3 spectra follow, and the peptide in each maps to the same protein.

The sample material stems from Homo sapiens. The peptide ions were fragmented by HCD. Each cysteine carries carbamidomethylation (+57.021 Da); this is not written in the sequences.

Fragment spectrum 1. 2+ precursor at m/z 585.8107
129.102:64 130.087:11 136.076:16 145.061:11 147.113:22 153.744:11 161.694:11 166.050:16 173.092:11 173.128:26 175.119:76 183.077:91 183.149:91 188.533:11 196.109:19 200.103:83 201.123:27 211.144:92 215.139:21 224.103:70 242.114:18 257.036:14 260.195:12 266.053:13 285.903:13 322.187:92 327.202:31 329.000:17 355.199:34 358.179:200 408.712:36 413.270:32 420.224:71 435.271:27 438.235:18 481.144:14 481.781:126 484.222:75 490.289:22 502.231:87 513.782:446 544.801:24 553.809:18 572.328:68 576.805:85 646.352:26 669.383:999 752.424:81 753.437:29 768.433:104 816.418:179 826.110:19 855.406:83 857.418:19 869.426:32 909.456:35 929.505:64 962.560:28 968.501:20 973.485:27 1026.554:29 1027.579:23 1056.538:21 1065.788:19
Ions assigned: 175.119 = y1 | 322.187 = y2 | 435.271 = y3 | 572.328 = y4 | 669.383 = y5 | 816.418 = y6 | 408.712 = y6 2+ | 929.505 = y7 | 1026.554 = y8 | 513.782 = y8 2+ | 145.061 = b2 | 242.114 = b3 | 355.199 = b4 | 502.231 = b5 | 752.424 = y6-CH4SO | 962.560 = y8-CH4SO | 481.781 = y8-CH4SO 2+ | 224.103 = b3-H2O | 438.235 = b5-CH4SO | 484.222 = b5-H2O | 327.202 = a4 | 553.809 = precursor-CH4SO 2+ | 576.805 = precursor-H2O 2+ | 183.149 = internal-PL-CO | 211.144 = internal-PL | 358.179 = internal-PLM[Oxidation]
Hits:
- GSPLM[Oxidation]PHLFR [0.99]

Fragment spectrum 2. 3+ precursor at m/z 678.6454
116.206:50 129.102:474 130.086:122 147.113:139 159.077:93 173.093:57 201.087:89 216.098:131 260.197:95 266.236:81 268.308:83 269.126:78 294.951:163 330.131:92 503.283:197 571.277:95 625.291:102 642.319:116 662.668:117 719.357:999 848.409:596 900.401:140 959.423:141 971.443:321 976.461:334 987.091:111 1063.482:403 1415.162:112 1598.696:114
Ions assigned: 147.113 = y1 | 260.197 = y2 | 503.283 = y4 | 719.357 = y6 | 848.409 = y7 | 976.461 = y8 | 1063.482 = y9 | 159.077 = b2 | 129.102 = y1-H2O | 130.086 = y1-NH3 | 959.423 = y8-NH3 | 173.093 = internal-AE-CO | 201.087 = internal-AE | 216.098 = internal-SQ | 330.131 = internal-AEE
Hits:
- SARQQAEEASQESENELK [0.90]

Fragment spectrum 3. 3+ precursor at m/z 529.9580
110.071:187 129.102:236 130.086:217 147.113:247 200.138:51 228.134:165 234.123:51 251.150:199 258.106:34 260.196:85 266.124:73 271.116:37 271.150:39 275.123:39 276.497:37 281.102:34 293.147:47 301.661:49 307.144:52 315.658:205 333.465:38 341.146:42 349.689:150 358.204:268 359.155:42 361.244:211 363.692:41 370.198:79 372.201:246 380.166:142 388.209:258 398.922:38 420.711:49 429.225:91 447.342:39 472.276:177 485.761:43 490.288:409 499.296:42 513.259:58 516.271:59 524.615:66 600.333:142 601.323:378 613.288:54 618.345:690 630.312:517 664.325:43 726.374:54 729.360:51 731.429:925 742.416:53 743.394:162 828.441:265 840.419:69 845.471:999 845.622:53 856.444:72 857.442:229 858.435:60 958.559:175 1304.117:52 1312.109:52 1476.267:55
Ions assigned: 147.113 = y1 | 260.196 = y2 | 361.244 = y3 | 490.288 = y4 | 618.345 = y5 | 731.429 = y6 | 845.471 = y7 | 958.559 = y8 | 251.150 = b2 | 388.209 = b3 | 516.271 = b4 | 630.312 = b5 | 315.658 = b5 2+ | 743.394 = b6 | 372.201 = b6 2+ | 857.442 = b7 | 429.225 = b7 2+ | 485.761 = b8 2+ | 129.102 = y1-H2O | 130.086 = y1-NH3 | 472.276 = y4-H2O | 600.333 = y5-H2O | 601.323 = y5-NH3 | 828.441 = y7-NH3 | 370.198 = b3-H2O | 613.288 = b5-NH3 | 307.144 = b5-NH3 2+ | 726.374 = b6-NH3 | 363.692 = b6-NH3 2+ | 840.419 = b7-NH3 | 420.711 = b7-NH3 2+ | 200.138 = internal-NL-CO | 228.134 = internal-NL | 258.106 = internal-QE | 266.124 = internal-HQ | 275.123 = internal-HH | 341.146 = internal-QET-H2O | 359.155 = internal-QET | 380.166 = internal-HQN | 110.071 = H immonium
Hits:
- LHHQNLNLQETLK [0.99]

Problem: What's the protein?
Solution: Oxidized low-density lipoprotein receptor 1 (OLR1, P78380).

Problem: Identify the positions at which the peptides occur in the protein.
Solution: SARQQAEEASQESENELK (86-103), LHHQNLNLQETLK (123-135), GSPLMPHLFR (220-229).

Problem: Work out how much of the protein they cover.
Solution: The peptides cover 41 of the 273 residues, i.e. 15%.